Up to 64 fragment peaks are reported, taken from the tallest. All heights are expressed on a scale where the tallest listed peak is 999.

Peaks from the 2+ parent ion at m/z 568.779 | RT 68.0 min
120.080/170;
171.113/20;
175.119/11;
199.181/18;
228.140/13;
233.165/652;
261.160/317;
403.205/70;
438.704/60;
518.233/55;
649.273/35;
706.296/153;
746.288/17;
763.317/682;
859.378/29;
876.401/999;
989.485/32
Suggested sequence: FILGGMDNNR (confident)
Modified residues: none | Chemical formula: C48H77N15O15S | Intensity explained: 99% | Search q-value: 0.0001 | Observed mass: 1135.543 Da
Ions assigned:
- 876.401: y8
- 763.317: y7
- 233.165: a2
- 261.160: b2
- 120.080: imm(F)
- 706.296: y6
- 403.205: y3
- 438.704: y8(2+)
- 518.233: y4
- 649.273: y5
- 989.485: y9
- 859.378: y8-NH3
- 171.113: internal-LG
- 746.288: y7-NH3
- 175.119: y1

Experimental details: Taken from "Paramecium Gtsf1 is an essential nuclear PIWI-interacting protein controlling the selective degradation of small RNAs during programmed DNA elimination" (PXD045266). The sample analysed here came from Paramecium triaurelia. Peptides were produced with trypsin as the protease. For these measurements the instrument was LTQ Orbitrap Elite.